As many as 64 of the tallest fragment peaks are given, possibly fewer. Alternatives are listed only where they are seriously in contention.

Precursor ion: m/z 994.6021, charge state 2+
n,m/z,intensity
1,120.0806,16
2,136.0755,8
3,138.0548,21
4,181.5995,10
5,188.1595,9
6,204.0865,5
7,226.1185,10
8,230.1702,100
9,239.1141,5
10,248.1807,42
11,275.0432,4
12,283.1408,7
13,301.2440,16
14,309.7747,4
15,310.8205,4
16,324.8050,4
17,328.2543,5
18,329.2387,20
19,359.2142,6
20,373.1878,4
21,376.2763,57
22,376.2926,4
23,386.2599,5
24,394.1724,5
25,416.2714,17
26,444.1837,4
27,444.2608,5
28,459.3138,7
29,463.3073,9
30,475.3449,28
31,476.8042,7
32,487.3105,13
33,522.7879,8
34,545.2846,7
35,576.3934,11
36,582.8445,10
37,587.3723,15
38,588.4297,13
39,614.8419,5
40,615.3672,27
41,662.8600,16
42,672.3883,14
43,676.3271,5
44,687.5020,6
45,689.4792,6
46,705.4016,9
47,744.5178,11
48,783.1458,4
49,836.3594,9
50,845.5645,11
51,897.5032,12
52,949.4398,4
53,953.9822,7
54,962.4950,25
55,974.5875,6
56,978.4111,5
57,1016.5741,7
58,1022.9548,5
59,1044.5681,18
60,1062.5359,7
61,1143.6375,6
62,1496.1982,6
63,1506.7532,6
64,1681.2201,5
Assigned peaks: 376.2763 y1 +K(tmt), 475.3449 y2 +V, 588.4297 y3 +I, 687.5020 y4 +V, 744.5178 y5 +G, 845.5645 y6 +T, 329.2387 b1 +(tmt)-V, 416.2714 b2 +S, 487.3105 b3 +A, 615.3672 b4 +Q, 672.3883 b5 +G, 897.5032 b7 +PQ, 1044.5681 b8 +F, 1143.6375 b9 +V, 301.2440 a1, 459.3138 a3, 587.3723 a4, 1016.5741 a8, 283.1408 int(QGP), 373.1878 int(PQF), 120.0806 imm(F), 230.1702 tag ion
Top hit: (tmt)-VSAQGPQFVTGVIVK(tmt), very high
Mods: a TMT 6/10/11-plex tag on the N-terminus and a TMT 6/10/11-plex tag on K15
Elemental formula: C86[13C]8H156N20[15N]2O24
Theoretical neutral mass: 1987.1872 Da

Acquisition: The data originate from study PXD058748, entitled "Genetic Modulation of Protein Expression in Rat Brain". The sample was obtained from Rattus norvegicus. Experimental condition: material: whole brain. Protein cleavage by trypsin. MS/MS on Orbitrap Fusion, fragmentation by HCD.